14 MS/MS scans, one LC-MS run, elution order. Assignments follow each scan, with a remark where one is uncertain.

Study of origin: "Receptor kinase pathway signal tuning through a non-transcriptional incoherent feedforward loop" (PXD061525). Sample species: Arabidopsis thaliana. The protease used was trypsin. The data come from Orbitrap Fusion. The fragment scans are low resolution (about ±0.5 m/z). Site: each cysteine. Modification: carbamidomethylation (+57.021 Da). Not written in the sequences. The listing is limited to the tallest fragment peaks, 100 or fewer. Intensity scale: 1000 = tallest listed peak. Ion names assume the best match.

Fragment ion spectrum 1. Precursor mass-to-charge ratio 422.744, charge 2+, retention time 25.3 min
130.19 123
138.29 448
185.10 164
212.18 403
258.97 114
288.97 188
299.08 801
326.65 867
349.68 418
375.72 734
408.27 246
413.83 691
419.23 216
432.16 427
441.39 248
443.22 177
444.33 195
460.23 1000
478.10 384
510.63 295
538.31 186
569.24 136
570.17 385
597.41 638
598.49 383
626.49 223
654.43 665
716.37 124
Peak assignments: nothing assigned
Peptide call: no peptide assigned

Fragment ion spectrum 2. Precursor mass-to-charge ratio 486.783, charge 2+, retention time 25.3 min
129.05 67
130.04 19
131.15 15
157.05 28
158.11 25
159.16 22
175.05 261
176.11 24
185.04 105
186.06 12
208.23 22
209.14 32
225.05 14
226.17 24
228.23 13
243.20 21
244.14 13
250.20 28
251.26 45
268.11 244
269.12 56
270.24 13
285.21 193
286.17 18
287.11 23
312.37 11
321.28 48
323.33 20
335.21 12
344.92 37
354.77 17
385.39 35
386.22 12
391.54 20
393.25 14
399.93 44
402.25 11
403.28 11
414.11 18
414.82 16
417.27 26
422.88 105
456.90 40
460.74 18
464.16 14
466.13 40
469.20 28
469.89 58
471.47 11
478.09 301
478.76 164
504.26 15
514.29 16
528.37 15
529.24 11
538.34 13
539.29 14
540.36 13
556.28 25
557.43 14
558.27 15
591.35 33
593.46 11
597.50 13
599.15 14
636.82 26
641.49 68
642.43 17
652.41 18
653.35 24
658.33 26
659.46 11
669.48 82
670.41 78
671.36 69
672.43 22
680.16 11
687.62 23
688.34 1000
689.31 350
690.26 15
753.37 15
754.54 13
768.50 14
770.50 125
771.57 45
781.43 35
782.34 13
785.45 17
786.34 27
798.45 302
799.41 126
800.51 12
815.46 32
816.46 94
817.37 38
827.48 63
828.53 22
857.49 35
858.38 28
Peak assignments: nothing assigned
Peptide call: no peptide assigned

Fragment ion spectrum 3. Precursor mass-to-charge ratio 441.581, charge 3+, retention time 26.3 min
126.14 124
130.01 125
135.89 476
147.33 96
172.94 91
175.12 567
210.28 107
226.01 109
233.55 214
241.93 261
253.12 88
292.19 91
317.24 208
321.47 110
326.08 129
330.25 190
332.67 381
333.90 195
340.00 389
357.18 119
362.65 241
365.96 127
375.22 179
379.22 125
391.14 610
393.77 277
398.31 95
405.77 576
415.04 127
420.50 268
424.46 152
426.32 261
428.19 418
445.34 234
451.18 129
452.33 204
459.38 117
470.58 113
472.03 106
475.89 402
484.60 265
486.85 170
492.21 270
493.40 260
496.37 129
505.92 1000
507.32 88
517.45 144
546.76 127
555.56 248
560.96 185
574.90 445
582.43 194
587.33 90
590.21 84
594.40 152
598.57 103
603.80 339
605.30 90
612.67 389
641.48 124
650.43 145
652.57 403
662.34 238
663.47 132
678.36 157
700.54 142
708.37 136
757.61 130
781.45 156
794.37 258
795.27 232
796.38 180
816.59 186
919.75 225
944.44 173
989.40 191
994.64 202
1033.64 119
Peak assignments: nothing assigned
Peptide call: no peptide assigned

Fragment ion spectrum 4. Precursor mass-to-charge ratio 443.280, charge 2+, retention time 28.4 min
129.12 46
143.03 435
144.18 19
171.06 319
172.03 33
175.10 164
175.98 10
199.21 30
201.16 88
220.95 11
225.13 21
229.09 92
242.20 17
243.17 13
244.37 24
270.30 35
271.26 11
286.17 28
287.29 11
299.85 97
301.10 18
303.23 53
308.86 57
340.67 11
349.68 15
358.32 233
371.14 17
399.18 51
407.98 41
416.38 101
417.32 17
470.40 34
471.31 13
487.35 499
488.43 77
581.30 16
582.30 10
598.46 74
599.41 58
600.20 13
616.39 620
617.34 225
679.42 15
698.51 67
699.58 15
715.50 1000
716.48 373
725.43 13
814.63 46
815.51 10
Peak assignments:
143.03	a2
171.06	b2
175.10	y1
299.85	b6^2 or y5-H2O^2
308.86	y5^2
358.32	y6^2
407.98	y7^2
470.40	y4-H2O
616.39	y5
617.34	y5 13C
698.51	y6-NH3
699.58	y6-NH3 13C
715.50	y6
716.48	y6 13C
814.63	y7
815.51	y7 13C
Peptide call: AVVKEALR 0.80

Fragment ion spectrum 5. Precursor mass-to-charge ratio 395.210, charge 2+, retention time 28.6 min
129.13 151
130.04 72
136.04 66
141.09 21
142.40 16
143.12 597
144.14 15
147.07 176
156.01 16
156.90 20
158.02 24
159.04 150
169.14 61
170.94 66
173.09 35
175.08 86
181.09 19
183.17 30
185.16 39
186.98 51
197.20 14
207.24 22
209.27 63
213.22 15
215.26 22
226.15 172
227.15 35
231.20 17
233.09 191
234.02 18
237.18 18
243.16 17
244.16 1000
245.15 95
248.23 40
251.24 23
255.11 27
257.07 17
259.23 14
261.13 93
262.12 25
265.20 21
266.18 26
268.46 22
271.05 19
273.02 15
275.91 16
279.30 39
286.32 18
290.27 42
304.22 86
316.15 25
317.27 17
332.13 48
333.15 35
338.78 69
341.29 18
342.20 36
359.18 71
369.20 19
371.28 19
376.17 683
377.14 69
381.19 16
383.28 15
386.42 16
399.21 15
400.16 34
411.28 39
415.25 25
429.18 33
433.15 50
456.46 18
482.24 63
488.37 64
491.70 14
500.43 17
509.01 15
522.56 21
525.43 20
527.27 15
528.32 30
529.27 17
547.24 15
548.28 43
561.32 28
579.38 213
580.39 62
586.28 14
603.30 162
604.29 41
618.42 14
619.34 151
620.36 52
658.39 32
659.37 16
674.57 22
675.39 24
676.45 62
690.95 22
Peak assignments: nothing assigned
Peptide call: unassigned

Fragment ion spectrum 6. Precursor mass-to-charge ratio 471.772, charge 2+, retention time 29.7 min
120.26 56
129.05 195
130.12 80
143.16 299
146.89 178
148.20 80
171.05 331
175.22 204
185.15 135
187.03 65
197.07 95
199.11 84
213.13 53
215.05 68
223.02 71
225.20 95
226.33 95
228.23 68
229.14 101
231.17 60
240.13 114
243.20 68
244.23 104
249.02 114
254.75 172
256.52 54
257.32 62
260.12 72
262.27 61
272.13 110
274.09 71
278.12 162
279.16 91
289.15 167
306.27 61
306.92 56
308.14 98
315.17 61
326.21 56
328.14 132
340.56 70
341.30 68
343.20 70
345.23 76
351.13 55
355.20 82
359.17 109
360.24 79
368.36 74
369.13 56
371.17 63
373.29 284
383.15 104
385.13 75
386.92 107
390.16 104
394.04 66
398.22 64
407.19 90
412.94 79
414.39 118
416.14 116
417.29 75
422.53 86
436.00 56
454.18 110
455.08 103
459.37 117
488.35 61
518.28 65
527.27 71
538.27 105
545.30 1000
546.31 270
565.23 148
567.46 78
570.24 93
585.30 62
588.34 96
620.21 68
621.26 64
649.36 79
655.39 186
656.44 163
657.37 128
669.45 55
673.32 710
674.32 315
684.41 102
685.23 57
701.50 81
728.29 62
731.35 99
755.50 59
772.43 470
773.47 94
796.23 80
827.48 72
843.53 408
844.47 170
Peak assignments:
129.05	y1-H2O
143.16	a1
171.05	b1
272.13	y3-NH3
289.15	y3
343.20	y4-NH3
386.92	y8^2
398.22	b3
488.35	y5
527.27	y6-H2O
545.30	y6
546.31	y6 13C
565.23	b5-H2O
772.43	y8
773.47	y8 13C
Peptide call: [Acetyl]-KNLGQAAAK 0.55

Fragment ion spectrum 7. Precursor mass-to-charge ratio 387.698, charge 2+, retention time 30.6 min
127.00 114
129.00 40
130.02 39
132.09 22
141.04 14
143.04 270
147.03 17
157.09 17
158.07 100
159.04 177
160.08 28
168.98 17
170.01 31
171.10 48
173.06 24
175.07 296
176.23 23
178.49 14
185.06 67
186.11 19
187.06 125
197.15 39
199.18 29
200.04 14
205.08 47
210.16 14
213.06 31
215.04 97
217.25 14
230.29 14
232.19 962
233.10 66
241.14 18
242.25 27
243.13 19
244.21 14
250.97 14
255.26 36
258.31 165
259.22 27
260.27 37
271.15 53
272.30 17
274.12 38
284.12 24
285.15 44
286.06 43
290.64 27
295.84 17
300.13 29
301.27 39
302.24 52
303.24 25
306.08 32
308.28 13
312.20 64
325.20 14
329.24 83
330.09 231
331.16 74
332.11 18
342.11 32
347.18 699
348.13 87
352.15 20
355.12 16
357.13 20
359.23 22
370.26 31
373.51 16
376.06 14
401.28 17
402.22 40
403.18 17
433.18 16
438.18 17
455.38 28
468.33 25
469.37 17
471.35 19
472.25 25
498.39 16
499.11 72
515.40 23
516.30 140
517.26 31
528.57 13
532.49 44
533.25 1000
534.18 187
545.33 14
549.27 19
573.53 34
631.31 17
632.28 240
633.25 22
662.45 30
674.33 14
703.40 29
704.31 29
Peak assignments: nothing assigned
Peptide call: no reliable match

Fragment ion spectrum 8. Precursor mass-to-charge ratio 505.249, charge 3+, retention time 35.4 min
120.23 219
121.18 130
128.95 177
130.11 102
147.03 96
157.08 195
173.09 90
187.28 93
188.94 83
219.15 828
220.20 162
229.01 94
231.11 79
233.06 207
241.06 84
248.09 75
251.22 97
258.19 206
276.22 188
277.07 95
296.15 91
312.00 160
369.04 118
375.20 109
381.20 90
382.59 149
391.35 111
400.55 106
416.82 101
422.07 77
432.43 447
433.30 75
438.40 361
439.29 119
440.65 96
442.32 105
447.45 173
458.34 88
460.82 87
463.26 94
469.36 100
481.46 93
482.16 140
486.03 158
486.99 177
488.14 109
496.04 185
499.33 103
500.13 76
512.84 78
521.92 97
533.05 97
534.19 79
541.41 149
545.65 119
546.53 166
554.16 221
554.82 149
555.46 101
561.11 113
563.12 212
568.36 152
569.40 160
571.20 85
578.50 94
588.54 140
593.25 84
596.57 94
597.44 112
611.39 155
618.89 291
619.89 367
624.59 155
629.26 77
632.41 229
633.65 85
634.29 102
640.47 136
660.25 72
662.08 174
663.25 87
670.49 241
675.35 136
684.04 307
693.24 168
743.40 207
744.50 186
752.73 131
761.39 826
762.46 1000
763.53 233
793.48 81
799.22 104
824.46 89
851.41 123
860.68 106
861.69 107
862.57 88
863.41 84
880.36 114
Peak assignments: nothing assigned
Peptide call: none found

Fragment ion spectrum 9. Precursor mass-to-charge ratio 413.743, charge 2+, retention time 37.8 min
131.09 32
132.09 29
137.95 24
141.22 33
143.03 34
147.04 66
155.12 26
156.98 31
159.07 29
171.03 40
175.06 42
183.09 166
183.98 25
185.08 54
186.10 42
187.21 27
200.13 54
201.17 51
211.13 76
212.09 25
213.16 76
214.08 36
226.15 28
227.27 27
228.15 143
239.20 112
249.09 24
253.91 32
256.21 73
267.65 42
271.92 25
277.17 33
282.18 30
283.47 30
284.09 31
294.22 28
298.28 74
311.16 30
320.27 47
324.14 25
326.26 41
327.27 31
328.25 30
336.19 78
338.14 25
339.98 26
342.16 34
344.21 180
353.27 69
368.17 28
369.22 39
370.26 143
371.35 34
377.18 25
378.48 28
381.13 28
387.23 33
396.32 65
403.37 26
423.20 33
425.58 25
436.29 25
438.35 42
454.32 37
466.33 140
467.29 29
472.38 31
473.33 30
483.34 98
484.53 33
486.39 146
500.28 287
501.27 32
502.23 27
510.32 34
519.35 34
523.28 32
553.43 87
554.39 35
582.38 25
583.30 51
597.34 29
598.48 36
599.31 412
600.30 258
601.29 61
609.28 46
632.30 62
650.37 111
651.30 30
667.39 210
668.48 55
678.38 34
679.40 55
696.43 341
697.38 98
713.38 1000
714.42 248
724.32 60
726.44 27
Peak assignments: nothing assigned
Peptide call: no peptide assigned

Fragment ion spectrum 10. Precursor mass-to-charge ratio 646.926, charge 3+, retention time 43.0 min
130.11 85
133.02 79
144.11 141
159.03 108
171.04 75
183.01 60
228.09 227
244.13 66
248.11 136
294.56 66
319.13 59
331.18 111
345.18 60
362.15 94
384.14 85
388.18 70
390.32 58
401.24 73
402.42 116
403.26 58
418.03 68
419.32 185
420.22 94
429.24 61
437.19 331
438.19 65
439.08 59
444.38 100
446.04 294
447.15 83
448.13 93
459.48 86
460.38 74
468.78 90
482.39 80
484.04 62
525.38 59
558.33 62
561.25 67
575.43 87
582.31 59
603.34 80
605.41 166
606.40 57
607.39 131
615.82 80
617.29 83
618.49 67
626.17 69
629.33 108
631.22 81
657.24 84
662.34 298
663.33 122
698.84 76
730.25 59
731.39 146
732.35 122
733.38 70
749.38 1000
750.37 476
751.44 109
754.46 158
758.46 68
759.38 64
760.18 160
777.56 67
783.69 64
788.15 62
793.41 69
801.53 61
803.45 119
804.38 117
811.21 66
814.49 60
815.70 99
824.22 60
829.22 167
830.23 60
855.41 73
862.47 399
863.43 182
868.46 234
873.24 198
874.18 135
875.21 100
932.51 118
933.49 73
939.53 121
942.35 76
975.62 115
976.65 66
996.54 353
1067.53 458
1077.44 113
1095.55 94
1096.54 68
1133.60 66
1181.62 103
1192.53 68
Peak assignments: nothing assigned
Peptide call: not identified

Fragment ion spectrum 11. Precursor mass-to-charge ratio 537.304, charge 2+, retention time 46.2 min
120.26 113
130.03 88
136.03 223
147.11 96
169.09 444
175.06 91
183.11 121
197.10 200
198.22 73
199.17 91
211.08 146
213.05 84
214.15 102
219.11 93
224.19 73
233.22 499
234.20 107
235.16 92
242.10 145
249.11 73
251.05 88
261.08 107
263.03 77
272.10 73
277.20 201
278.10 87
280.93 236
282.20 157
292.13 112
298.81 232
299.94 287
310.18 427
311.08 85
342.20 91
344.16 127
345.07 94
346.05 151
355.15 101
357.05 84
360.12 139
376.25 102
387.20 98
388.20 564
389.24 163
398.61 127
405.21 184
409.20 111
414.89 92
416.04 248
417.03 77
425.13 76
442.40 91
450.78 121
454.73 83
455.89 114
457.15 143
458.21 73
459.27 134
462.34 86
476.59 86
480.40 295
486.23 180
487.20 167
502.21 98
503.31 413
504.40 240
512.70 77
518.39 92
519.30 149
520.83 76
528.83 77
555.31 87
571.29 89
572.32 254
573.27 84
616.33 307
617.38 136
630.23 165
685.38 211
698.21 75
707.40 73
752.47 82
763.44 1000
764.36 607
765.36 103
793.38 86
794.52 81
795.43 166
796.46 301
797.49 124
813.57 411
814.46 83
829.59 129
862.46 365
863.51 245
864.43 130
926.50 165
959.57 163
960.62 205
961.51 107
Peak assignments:
136.03	immonium Y
147.11	y1
233.22	a2
261.08	b2
292.13	y2-H2O
310.18	y2
389.24	b3
409.20	y3
502.21	b4
555.31	y4-NH3
572.32	y4
573.27	y4 13C
685.38	y5
796.46	y6-NH3
797.49	y6-NH3 13C
813.57	y6
814.46	y6 13C
926.50	y7
Peptide call: FLQIYVYK 0.98
Theoretical neutral mass: 1072.5957 Da
Matched intensity: 21%
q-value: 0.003

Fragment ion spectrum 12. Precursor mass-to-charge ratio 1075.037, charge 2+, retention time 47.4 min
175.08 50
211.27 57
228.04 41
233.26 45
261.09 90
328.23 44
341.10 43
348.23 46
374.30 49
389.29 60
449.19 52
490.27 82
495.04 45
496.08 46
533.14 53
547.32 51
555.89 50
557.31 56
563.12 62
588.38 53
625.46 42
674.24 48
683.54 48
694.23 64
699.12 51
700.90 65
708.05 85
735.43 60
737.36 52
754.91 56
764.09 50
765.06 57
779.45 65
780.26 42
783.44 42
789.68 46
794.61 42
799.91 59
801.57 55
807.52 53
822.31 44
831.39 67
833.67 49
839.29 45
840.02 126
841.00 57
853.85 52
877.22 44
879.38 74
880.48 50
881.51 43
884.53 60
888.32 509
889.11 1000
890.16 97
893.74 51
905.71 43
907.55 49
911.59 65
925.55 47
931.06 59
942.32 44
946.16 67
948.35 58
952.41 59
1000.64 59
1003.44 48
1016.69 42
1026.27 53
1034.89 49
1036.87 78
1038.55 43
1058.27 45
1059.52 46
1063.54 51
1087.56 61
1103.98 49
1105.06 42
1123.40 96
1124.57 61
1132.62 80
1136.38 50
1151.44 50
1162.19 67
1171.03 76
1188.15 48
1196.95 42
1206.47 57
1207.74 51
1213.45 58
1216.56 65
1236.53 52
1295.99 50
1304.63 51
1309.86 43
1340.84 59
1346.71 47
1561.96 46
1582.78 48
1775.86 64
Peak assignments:
175.08	y1
233.26	a2
261.09	b2
374.30	b3
490.27	y4
735.43	y7
840.02	y16^2
888.32	y17^2
1123.40	y11
1124.57	y11 13C
1236.53	y12
1775.86	y17
Peptide call: LFIPPETDISGEDSASLTTR 0.95
Theoretical neutral mass: 2148.0586 Da
Matched intensity: 18%
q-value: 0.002

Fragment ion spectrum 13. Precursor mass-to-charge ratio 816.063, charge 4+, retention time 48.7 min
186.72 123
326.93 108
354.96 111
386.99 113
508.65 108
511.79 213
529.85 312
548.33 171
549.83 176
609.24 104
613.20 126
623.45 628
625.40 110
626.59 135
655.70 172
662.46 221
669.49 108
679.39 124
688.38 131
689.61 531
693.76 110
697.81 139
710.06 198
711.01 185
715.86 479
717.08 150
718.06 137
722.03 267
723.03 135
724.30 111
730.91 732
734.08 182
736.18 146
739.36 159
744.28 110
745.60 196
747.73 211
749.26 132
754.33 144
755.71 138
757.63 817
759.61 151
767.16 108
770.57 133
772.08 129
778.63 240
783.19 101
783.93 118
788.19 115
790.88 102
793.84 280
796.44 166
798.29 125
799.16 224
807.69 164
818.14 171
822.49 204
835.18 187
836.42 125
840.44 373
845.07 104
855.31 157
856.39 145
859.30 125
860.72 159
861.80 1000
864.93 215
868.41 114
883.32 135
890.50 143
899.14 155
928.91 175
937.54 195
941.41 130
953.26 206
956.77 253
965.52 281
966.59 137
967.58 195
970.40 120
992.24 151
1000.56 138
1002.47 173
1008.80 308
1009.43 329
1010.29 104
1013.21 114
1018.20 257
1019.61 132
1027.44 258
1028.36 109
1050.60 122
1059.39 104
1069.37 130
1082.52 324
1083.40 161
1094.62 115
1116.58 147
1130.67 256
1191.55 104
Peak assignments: nothing assigned
Peptide call: unknown

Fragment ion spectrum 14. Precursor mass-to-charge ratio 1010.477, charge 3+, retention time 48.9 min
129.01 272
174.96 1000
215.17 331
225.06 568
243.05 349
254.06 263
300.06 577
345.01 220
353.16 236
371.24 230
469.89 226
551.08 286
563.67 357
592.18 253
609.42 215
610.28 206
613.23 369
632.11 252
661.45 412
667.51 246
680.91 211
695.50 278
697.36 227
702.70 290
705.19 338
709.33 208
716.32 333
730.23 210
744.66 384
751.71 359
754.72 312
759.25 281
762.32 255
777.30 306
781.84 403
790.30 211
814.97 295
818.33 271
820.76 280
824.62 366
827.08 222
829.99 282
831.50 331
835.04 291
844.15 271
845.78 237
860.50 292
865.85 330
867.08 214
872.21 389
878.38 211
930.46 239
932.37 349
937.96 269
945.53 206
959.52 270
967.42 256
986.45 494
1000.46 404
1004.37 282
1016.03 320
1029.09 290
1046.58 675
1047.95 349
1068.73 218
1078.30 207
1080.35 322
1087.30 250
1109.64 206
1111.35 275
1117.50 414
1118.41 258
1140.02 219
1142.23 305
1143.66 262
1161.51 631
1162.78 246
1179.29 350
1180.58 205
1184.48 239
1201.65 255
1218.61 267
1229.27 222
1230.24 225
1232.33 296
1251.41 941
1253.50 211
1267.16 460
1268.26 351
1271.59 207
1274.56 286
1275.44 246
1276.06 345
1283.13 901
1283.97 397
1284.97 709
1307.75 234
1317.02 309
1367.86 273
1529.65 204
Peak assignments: nothing assigned
Peptide call: no peptide assigned